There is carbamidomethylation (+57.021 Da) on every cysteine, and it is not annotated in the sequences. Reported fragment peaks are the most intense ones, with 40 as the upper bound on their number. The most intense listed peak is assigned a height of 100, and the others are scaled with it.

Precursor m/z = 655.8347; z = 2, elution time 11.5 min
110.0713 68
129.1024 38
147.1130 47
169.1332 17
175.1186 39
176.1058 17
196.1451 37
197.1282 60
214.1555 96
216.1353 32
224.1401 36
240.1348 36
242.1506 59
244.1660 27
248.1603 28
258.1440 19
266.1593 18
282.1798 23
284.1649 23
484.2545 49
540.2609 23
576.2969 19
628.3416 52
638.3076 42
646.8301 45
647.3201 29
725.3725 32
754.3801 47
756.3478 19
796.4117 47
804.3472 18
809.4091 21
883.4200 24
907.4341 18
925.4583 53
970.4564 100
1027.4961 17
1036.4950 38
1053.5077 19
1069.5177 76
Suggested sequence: QLVSEGNVHAEK (99%)
Modified residues: none
Chemical formula: C55H91N17O20
Theoretical neutral mass: 1309.6626 Da
Share of listed intensity explained: 52%
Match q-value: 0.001
Organism: Bos taurus
Residues whose order the peaks leave open: Q1-L2, G6-V8, H9-E11
Peak labels: 110.0713 Imm-H, 129.1024 y1-H2O, 147.1130 y1, 214.1555 a2, 224.1401 b2-H2O, 242.1506 b2, 258.1440 y2-H2O, 484.2545 y4, 540.2609 b5-NH3, 646.8301 precursor-H2O++, 647.3201 precursor-NH3++, 754.3801 y7, 809.4091 b8-H2O, 883.4200 y8, 970.4564 y9, 1069.5177 y10

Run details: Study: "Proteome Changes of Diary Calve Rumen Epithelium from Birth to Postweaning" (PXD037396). The sample was prepared from Bos taurus. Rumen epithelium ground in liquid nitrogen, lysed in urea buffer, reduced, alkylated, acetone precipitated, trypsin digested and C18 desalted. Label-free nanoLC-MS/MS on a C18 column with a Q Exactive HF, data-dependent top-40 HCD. The sample: strain: Holstein; material: rumen epithelium. Proteins were subjected to digestion with trypsin. Acquired on Q Exactive HF with HCD.